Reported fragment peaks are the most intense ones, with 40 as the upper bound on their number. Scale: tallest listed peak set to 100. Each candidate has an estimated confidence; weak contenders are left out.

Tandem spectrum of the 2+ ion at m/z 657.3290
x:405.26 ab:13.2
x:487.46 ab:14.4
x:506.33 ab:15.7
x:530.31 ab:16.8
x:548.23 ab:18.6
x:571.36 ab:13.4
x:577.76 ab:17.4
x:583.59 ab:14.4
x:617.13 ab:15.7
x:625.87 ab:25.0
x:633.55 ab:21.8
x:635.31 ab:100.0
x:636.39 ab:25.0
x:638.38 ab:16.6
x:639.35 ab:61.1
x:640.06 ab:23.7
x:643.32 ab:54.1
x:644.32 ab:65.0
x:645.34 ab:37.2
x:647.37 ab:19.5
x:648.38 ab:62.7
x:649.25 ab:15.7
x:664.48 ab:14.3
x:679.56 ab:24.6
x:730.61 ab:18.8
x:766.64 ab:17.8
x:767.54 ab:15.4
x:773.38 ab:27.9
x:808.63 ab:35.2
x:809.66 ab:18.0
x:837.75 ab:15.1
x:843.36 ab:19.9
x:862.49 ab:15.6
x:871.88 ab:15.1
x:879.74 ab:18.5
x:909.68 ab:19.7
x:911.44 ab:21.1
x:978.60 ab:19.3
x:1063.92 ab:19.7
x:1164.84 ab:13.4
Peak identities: 405.26: y3+, 506.33: y4+, 635.31: y5+, 766.64: y6+, 879.74: y7+, 679.56: b6+, 808.63: b7+, 909.68: b8+, 978.60: b9-H2O+, 1164.84: b10-H2O+, 648.38: precursor-H2O++, 636.39: y5+ isotope, 809.66: b7+ isotope
Putative peptide: TFVSLMETSWI, probability 0.99
Molecular formula: C61H92N12O18S | Precursor error: +4.7 ppm | Share of listed intensity explained: 38% | Cleavages seen: 5 of 10 | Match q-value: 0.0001 | From protein: BAHD family acyltransferase, clade V (BAHDe1-2, D8RFF4) | Organism: Selaginella moellendorffii | Observed mass: 1312.643 Da | Order taken from the database: T1-S4, S9-I11

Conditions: Sample source (organism): Selaginella moellendorffii. Sample details: run type: fraction series; material: green tissue; extract: native protein extract, size exclusion chromatography; fraction: SEC fraction 26. Protease used: trypsin. Acquisition instrument: Orbitrap Fusion Lumos. Expect fragment mass errors of up to 0.5 m/z.